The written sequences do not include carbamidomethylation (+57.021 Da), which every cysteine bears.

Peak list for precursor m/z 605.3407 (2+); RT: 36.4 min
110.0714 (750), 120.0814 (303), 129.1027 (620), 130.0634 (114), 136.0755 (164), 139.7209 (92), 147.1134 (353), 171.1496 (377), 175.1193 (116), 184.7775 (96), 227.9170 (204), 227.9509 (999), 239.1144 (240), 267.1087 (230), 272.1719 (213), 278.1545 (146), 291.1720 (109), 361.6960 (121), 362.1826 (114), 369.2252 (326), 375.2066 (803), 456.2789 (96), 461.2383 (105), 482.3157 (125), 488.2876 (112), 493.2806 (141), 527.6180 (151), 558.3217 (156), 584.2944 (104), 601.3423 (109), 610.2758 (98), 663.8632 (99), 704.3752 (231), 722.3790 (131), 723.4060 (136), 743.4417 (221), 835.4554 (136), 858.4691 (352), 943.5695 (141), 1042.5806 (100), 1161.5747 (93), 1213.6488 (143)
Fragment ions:
147.1134	y1
278.1545	y2
375.2066	y3
488.2876	y4
943.5695	y8
267.1087	b2
493.2806	b4
722.3790	b6
361.6960	b6^2
835.4554	b7
129.1027	y1-18
362.1826	b3-18
704.3752	b6-18
239.1144	a2
456.2789	internal LIQT
110.0714	Imm-H
Top hit: HELIQTLPMK
Confidence in the match: 99%
Modified residues: none; Chemical formula: C54H92N14O15S; Precursor mass error: +6.7 ppm; Bond coverage: 6 of 9; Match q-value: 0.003; Neutral mass: 1208.667 Da

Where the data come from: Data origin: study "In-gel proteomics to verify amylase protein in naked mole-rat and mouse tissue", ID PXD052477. The study covers Mus musculus and Heterocephalus glaber. Conditions of this sample: extract: in-gel tryptic digest. For digestion, trypsin was used. The peptide ions were fragmented by HCD; the mass spectrometer was Orbitrap Exploris 480.